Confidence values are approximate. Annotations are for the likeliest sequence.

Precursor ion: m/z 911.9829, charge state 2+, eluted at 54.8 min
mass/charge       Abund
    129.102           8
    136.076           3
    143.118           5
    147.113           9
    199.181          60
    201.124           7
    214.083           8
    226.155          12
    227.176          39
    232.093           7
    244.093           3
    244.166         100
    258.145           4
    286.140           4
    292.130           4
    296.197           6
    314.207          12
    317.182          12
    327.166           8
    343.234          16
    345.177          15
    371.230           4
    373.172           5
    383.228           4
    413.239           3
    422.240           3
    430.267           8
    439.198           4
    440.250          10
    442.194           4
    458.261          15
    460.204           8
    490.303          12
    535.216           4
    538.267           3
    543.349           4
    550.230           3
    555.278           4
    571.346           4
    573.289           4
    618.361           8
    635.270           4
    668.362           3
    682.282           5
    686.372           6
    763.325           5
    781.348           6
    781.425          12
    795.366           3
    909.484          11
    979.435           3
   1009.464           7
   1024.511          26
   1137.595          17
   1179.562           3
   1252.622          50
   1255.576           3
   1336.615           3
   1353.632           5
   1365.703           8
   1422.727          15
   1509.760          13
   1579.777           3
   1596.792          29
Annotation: {"129.102": "y(1)-H2O", "136.076": "imm. Y", "147.113": "y(1)", "199.181": "a(2)", "201.124": "internal-LS", "214.083": "internal-SSG-H2O", "226.155": "y(2)-H2O", "227.176": "b(2)", "232.093": "internal-SSG", "244.093": "internal-DQ", "244.166": "y(2)", "258.145": "internal-SGI", "286.140": "internal-GID", "292.130": "internal-QY", "296.197": "b(3)-H2O", "314.207": "b(3)", "343.234": "y(3)", "345.177": "internal-LSSG", "373.172": "internal-SGID", "383.228": "b(4)-H2O", "430.267": "a(5)", "439.198": "internal-YQF", "440.250": "b(5)-H2O", "458.261": "b(5)", "490.303": "y(4)", "535.216": "internal-DQYQ", "538.267": "internal-YQFV", "543.349": "a(6)", "571.346": "b(6)", "618.361": "y(5)", "668.362": "b(7)-H2O", "686.372": "b(7)", "781.425": "y(6)", "909.484": "y(7)", "1024.511": "y(8)", "1137.595": "y(9)", "1252.622": "y(10)", "1365.703": "y(11)", "1422.727": "y(12)", "1509.760": "y(13)", "1596.792": "y(14)"}
Peptide call: ILSSGIDLDQYQFVPK [0.99]
Calculated monoisotopic mass: 1821.9513 Da | Intensity explained: 85% | From protein: Slr1166 protein (slr1166, P74242) | Location: 166-181 | Species: Synechocystis sp. | Neutral mass: 1821.951 Da | Order taken from the database: none

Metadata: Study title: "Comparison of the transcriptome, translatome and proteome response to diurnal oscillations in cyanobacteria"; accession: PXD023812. Organism(s): Synechocystis sp. PCC 6803 substr. GT-I. Sample details: strain: PCC 6803 substrain GT-I; material: cells; medium: BG-11; setting: turbidostat photobioreactor, artificial day-night light regime, 7% CO2. Cleaved with trypsin. Spectra were acquired by HCD fragmentation; the instrument was Q Exactive HF.